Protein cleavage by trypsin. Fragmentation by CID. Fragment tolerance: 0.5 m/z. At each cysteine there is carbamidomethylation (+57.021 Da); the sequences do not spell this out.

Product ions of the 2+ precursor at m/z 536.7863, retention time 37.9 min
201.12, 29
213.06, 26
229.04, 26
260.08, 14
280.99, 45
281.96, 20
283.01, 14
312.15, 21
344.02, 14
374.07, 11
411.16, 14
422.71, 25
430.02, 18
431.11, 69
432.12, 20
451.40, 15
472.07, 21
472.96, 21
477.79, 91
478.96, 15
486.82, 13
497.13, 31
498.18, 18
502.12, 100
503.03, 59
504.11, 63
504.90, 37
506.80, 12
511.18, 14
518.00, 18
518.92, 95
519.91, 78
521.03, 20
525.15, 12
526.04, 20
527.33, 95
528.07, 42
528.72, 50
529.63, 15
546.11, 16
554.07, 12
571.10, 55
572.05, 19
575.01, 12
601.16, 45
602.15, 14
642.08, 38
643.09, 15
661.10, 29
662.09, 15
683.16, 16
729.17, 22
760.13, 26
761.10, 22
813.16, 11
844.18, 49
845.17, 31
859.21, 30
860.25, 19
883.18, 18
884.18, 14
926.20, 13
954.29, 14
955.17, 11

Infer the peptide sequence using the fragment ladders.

The precursor m/z of 536.7863 at charge 2+ translates to a neutral mass of 1071.558 Da.

y fragments, read from the C-terminus, starting with one water and one proton (19.018):
y2 260.08: +241.06 = a gap, perhaps K/Q + L/I
y3 374.07: +113.99 = N
y4 431.11: +57.04 = G
y5 502.12: +71.01 = A
y6 601.16: +99.04 = V
y7 729.17: +128.01 = K/Q
y8 844.18: +115.01 = D
Delta (MH+ - last y): 228.39 = a gap, perhaps D + L/I, or E + V, or M + P, or N + N

b ions, from the N-terminus, starting at a proton (1.007):
b2 229.04: +228.03 = a gap, perhaps D + L/I, or E + V, or M + P, or N + N
b3 344.02: +114.98 = D
b4 472.07: +128.05 = K/Q
b5 571.10: +99.03 = V
b6 642.08: +70.98 = A
b8 813.16: +171.08 = a gap, perhaps G + N
b9 926.20: +113.04 = L/I
Subtracting water and the last b ion from MH+: 128.35 = K/Q

Putting the steps together: (228.03 Da)D(K/Q)VAGNL(K/Q). This is not a full sequence. I and L are not distinguished.

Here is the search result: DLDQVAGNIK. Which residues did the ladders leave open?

The gap of 228.03 is DL, calculated 228.111.
Calculated mass 1071.556 Da; observed 1071.558 Da.

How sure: very high, 99%
Annotated peaks:
- 229.04: b2
- 260.08: y2
- 344.02: b3
- 374.07: y3
- 422.71: y8(2+)
- 431.11: y4
- 432.12: y4 13C
- 472.07: b4
- 502.12: y5
- 527.33: precursor-H2O(2+)
- 554.07: b5-NH3
- 571.10: b5
- 572.05: b5 13C
- 601.16: y6
- 602.15: y6 13C
- 642.08: b6
- 643.09: b6 13C
- 729.17: y7
- 813.16: b8
- 844.18: y8
- 845.17: y8 13C
- 926.20: b9